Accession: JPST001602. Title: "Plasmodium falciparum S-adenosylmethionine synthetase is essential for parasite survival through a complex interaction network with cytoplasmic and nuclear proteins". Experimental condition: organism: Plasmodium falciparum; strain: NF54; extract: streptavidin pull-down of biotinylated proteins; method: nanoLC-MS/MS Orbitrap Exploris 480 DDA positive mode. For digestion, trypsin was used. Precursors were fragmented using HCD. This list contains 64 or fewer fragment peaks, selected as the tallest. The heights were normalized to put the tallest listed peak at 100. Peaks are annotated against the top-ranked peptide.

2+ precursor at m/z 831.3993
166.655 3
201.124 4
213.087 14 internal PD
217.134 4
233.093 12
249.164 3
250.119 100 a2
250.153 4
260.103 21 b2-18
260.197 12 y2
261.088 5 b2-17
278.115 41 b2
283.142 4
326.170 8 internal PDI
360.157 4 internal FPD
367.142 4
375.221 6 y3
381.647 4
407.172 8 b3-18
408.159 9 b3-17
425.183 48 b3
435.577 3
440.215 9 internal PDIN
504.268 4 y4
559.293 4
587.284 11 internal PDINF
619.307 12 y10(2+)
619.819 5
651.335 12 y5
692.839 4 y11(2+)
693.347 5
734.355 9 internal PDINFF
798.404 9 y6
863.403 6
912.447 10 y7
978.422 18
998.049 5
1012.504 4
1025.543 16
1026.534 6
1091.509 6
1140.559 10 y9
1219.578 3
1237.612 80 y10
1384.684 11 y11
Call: NYFPDINFFEDIK, probability 0.99
PTMs: none | Formula: C80H108N16O23 | Calculated mass: 1660.7773 Da | Precursor error: +4.0 ppm | Cleavages seen: 9 of 12 | Observed mass: 1660.784 Da | Cleavage: one end was not made by the enzyme | Residues the ladder does not order: N1-Y2, D5-I6, I12-K13